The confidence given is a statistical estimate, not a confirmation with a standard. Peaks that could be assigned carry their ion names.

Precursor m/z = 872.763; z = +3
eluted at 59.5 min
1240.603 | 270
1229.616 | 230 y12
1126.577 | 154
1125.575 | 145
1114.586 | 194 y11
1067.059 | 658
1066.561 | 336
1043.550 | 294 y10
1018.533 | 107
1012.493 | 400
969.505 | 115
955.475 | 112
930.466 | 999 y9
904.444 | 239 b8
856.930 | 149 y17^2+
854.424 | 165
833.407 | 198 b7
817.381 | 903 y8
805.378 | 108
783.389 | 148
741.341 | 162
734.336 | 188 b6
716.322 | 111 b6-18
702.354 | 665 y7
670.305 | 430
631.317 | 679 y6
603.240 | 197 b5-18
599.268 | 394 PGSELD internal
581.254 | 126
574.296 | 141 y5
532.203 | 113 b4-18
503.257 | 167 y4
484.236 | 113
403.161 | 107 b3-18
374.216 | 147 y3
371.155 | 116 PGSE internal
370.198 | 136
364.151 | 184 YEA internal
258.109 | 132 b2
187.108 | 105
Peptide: EQYEALVAPGSELDAILDAGAEQAR
How sure: confident, 99%
Molecular formula: C112H178N30O42; Theoretical neutral mass: 2615.2715 Da; Matched intensity: 63%; Protein: Tryptophan--tRNA ligase (trpS, Q0RCC0); Protein's organism: Frankia alni; Precursor neutral mass: 2615.267 Da; Stretches of unproven order: E1-Q2, Y3-L6, P9-L13, Q23-R25

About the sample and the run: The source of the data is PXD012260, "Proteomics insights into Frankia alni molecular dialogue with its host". In terms of species, the sample is from Frankia alni ACN14a. Experimental condition: strain: ACN14a. Digest: trypsin. Tandem mass spectra were obtained on Q Exactive.